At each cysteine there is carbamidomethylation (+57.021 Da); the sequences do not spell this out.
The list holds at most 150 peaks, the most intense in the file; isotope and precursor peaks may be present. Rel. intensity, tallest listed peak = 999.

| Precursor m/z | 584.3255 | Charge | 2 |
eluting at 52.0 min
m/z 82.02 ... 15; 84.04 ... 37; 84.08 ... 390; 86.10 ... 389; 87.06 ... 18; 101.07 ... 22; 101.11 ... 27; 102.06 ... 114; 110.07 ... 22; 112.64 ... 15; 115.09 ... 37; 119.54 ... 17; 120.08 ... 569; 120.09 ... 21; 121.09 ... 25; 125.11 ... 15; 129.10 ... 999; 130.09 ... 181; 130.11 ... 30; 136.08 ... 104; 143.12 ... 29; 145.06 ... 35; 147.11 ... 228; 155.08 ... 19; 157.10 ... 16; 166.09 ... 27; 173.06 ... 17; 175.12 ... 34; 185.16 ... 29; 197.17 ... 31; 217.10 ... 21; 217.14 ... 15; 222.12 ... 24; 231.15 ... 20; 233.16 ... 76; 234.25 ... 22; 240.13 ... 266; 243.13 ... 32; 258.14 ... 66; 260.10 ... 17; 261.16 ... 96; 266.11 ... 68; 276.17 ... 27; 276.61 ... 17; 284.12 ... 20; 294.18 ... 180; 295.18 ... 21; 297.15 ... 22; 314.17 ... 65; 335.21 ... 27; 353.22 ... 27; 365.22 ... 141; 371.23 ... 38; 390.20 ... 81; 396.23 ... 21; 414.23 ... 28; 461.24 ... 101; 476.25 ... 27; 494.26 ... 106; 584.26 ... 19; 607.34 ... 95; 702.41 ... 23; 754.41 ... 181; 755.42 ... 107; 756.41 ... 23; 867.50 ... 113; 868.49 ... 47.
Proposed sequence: [Carbamyl]-EKLFLEAFK, probability 99%
PTMs: carbamylation on the N-terminus
Chemical formula: C56H86N12O15
Calculated monoisotopic mass: 1166.6336 Da
Precursor error: +2.5 ppm
From protein: IgG receptor FcRn large subunit p51 (FCGRT, P55899)
Location: 95-103
Observed mass: 1166.636 Da
Fragment annotation:
84.04 imm(E-H2O)
84.08 imm(K-NH3)
86.10 imm(L/I)
101.11 imm(K)
102.06 imm(E)
120.08 imm(F)
121.09 imm(F) isotope
129.10 y1-H2O
130.09 y1-NH3
130.11 y1-H2O isotope
145.06 a1
147.11 y1
173.06 b1
233.16 int. LF-CO
243.13 int. LE
261.16 int. LF
276.17 y2-H2O
284.12 b2-NH3
294.18 y2
314.17 int. LEA
365.22 y3
390.20 int. FLE
396.23 b3-H2O
414.23 b3
461.24 int. FLEA
476.25 y4-H2O
494.26 y4
607.34 y5
754.41 y6
755.42 y6 isotope
867.50 y7

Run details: Sampled organism(s): Homo sapiens. The sample: material: lung tissue; clinical group: lung squamous cell carcinoma tumor; method: label-free LC-MS/MS, Q Exactive, basic reversed-phase fractionation; fraction: bRPLC fraction 02. Protease: trypsin. Method used for fragmentation: HCD.